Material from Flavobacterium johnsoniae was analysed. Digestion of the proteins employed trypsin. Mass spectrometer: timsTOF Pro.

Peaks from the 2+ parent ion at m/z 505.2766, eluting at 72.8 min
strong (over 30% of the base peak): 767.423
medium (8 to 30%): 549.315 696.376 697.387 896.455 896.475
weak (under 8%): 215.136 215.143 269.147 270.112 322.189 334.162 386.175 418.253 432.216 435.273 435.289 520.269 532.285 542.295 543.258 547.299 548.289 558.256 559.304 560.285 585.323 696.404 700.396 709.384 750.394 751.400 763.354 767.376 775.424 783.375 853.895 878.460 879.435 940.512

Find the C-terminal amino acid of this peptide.
It is arginine (R).

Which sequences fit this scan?
LEAFNLFR 99%

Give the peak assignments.
215.136 is a2, 322.189 is y2, 435.273 is y3, 532.285 is y4-NH3, 549.315 is y4, 558.256 is b5-NH3, 696.376 is y5, 750.394 is y6-NH3, 767.423 is y6, 878.460 is y7-H2O, 879.435 is y7-NH3, 896.455 is y7

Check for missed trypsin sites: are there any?
Count: 0.

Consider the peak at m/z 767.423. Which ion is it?
mz=767.423; ion=y6; description=the last 6 residues (AFNLFR), charge 1+

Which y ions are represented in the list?
y2, y3, y4, y5, y6 and y7.